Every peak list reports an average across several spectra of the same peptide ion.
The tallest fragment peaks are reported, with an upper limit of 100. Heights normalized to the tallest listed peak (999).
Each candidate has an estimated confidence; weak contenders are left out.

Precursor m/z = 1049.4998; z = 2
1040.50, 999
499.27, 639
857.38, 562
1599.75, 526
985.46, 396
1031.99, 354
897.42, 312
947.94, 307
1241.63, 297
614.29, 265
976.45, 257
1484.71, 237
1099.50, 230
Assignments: 499.27 y5, 614.29 y6 +D, 1241.63 y11, 857.38 b7, 1099.50 b9 +IE, 1484.71 b12 +WAK, 1599.75 b13 +D, 897.42 b15(2+) +GH, 947.94 b16(2+) +T, 976.45 b17(2+) +G, 1040.50 precursor-H2O(2+)
Hits:
1. HYGRPMDIEWAKDGHTGK, probable
Chemical formula: C92H136N28O27S | Matched intensity: 86% | Backbone bonds with an ion: 7 of 17 | From protein: Phosphoenolpyruvate synthase (ppsA, P23538) | Location: 312-329 | Species: Escherichia coli | Order taken from the database: H1-D7, I8-E9, W10-K12, G14-H15

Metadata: The sample material stems from Escherichia coli. The technique used to fragment the peptides was HCD.